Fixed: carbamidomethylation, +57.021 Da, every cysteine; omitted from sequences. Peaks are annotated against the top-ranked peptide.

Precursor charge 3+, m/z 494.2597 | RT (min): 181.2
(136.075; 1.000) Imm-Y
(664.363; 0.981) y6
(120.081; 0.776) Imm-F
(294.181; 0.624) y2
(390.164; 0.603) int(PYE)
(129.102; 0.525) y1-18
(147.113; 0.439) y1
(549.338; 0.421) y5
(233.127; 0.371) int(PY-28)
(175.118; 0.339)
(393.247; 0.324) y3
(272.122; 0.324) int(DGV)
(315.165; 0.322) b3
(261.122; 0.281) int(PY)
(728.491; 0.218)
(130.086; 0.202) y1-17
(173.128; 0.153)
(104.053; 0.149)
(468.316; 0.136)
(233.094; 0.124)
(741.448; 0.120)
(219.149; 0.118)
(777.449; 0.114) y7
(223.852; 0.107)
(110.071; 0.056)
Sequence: NSLPYEIDGVVFK, probability 0.99
Precursor error: -2.5 ppm
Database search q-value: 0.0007
From protein: DNA ligase (ligA, Q88F25)
Species: Pseudomonas putida
Precursor neutral mass: 1479.757 Da
Order taken from the database: N1-L3, P4-E6, G9-V10

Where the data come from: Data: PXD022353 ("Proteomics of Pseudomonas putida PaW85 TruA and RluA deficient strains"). The sample analysed here came from Pseudomonas putida KT2440. Conditions of this sample: strain: PaW85 (KT2440 isogenic); material: whole cells; genotype: truA deletion; medium: M9 glucose + casamino acids; time: mid-log phase. The enzyme used for digestion was trypsin. Measured on LTQ Orbitrap XL.